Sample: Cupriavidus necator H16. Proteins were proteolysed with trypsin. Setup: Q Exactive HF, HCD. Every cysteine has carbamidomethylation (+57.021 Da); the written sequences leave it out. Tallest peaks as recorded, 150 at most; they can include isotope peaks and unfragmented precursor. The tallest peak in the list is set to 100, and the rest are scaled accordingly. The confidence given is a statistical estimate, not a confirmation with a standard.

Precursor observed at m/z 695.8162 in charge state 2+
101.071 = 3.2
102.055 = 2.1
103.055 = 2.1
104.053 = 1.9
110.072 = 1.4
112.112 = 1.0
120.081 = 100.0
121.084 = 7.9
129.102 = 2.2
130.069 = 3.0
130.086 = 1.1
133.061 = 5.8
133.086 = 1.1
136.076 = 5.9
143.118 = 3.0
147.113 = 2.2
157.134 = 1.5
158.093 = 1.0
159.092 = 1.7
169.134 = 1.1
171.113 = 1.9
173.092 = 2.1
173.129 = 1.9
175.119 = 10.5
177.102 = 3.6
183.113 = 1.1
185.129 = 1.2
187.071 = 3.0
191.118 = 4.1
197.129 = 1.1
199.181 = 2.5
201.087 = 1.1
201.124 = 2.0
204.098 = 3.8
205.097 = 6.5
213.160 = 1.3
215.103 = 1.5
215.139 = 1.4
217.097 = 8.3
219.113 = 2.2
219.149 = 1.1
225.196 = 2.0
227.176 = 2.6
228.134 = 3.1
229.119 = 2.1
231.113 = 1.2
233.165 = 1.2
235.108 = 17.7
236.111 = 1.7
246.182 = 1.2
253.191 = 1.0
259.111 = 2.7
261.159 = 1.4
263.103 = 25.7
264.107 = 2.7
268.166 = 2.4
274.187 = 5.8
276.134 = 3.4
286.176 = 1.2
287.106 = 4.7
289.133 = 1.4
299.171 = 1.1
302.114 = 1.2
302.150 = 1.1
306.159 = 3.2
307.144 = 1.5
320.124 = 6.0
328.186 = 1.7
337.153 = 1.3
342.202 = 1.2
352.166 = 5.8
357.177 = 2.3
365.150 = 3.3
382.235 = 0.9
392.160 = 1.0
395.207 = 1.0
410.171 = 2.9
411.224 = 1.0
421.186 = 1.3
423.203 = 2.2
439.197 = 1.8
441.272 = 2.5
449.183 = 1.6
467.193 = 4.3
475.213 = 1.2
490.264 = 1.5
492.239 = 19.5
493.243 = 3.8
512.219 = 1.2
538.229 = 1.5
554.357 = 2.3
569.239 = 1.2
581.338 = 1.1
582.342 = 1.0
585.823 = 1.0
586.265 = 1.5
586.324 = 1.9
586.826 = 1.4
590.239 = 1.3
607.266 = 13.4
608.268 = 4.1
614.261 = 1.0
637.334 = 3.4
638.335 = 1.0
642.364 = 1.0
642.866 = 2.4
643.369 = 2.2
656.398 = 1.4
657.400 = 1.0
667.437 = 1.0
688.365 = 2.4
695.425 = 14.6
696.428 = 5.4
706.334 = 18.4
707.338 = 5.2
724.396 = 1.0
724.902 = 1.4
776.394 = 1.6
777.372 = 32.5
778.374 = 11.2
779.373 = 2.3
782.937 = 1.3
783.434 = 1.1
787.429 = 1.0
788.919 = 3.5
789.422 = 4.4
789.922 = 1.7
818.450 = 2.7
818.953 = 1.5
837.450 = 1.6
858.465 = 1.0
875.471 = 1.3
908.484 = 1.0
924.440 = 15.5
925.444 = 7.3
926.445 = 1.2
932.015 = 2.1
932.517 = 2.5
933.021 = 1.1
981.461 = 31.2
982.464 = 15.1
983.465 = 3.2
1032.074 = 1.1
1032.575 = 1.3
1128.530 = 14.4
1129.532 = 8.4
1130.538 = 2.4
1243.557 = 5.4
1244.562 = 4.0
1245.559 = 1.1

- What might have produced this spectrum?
  1. FDFGFAVDWMR (99%)

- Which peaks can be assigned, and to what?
  M immonium = 104.053, F immonium = 120.081, F immonium 13C = 121.084, internal AV-CO = 143.118, y1-NH3 = 158.093, W immonium = 159.092, internal AV = 171.113, y1 = 175.119, internal FG-CO = 177.102, internal FA-CO = 191.118, internal FG = 205.097, internal VD = 215.103, internal FA = 219.113, a2 = 235.108, a2 13C = 236.111, b2 = 263.103, b2 13C = 264.107, internal GFA = 276.134, y2-NH3 = 289.133, internal DW = 302.114, y2 = 306.159, internal DFG = 320.124, internal FGF = 352.166, b3-H2O = 392.160, b3 = 410.171, internal FGFA = 423.203, a4 = 439.197, b4-H2O = 449.183, b4 = 467.193, y3-NH3 = 475.213, y3 = 492.239, y3 13C = 493.243, a5 = 586.265, y4-NH3 = 590.239, y4 = 607.266, y4 13C = 608.268, b5 = 614.261, y5 = 706.334, y5 13C = 707.338, y6 = 777.372, y6 13C = 778.374, y6 13C2 = 779.373, y7 = 924.440, y7 13C = 925.444, y7 13C2 = 926.445, y8 = 981.461, y8 13C = 982.464, y8 13C2 = 983.465, y9 = 1128.530, y9 13C = 1129.532, y9 13C2 = 1130.538, y10 = 1243.557, y10 13C = 1244.562, y10 13C2 = 1245.559